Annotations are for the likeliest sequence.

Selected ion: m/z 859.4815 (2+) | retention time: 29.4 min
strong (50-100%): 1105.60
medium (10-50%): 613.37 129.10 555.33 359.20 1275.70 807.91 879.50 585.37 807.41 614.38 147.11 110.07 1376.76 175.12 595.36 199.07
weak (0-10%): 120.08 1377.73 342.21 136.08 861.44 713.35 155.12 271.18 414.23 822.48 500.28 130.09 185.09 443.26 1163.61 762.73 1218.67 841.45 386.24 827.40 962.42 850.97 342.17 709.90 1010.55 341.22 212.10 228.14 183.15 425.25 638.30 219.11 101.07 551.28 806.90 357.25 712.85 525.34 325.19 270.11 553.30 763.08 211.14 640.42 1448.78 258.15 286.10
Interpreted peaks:
* 175.12 = y1
* 359.20 = y3
* 555.33 = y5
* 822.48 = y8
* 879.50 = y9
* 1105.60 = y11
* 553.30 = y11^2+
* 1218.67 = y12
* 1275.70 = y13
* 1376.76 = y14
* 271.18 = b3
* 342.21 = b4
* 443.26 = b5
* 500.28 = b6
* 613.37 = b7
* 342.17 = y3-NH3
* 325.19 = b4-NH3
* 425.25 = b5-H2O
* 595.36 = b7-H2O
* 585.37 = a7
* 850.97 = prec-NH3^2+
* 183.15 = int(LP-CO)
* 185.09 = int(PS)
* 211.14 = int(LP)
* 551.28 = int(PEGPAV)
Interpretation: KAAATGLPEGPAVPVPSR (prob. 0.99)
Mods: none
Theoretical neutral mass: 1716.9523 Da
Bond coverage: 10 of 17
Protein: Zinc transporter ZIP11 (SLC39A11, Q8N1S5)
Residues: 163-180
Taxon: Homo sapiens
Precursor neutral mass: 1716.948 Da

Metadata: Taxonomy: Homo sapiens. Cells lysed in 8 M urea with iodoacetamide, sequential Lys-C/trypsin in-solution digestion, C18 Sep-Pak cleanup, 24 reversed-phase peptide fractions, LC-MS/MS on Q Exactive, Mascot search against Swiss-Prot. Sample conditions: run type: fraction series; strain: MHCC97H; material: cells; health: hepatocellular carcinoma; method: Q Exactive, data-dependent LC-MS/MS. Fragmentation was done with HCD.